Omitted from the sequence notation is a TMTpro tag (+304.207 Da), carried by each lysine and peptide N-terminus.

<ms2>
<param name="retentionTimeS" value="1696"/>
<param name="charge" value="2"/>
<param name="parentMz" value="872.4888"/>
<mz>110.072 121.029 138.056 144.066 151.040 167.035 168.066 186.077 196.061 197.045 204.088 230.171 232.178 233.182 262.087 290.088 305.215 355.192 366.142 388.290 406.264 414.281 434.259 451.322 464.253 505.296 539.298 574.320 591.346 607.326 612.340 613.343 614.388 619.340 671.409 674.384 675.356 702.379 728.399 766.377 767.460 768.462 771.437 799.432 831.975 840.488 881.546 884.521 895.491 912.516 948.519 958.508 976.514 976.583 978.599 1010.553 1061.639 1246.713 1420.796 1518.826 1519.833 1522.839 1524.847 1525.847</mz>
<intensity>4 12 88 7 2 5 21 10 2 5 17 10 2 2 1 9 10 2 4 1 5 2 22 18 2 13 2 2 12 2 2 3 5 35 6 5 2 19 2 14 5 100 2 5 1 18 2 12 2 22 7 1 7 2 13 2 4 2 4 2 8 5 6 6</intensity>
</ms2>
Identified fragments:
| m/z | ion |
|---|---|
| 451.322 | y(1)+ |
| 614.388 | y(2)+ |
| 671.409 | y(3)+ |
| 768.462 | y(4)+ |
| 881.546 | y(5)+ |
| 978.599 | y(6)+ |
| 434.259 | b(1)+ |
| 505.296 | b(2)+ |
| 619.340 | b(3)+ |
| 766.377 | b(4)+ |
| 976.514 | b(6)+ |
| 1061.639 | y(7)-CH4SO+ |
| 1246.713 | y(9)-CH4SO+ |
| 702.379 | b(4)-CH4SO+ |
| 799.432 | b(5)-CH4SO+ |
| 912.516 | b(6)-CH4SO+ |
| 958.508 | b(6)-H2O+ |
| 406.264 | a(1)+ |
| 591.346 | a(3)+ |
| 948.519 | a(6)+ |
| 840.488 | p-CH4SO++ |
| 262.087 | internal NM[Oxidation] |
| 305.215 | intact tag |
Proposed peptides:
1. EANM[Oxidation]PLPGYK (near certain, 99%)
Mods: oxidation on M4
Calculated mass: 1742.9522 Da
Explained intensity: 55%
Protein: Plastin-3 (Pls3, Q99K51)
Position in protein: 43-52
Species: Mus musculus
Order not fixed by the main ion series: none

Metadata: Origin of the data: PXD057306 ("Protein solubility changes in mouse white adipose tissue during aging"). Sample organism: Mus musculus. Recorded for this sample: run type: fraction series; material: white adipose tissue; fraction: basic pH reverse phase fraction 34. Protease used: trypsin. Note that the data were acquired on Q Exactive HF with HCD fragmentation.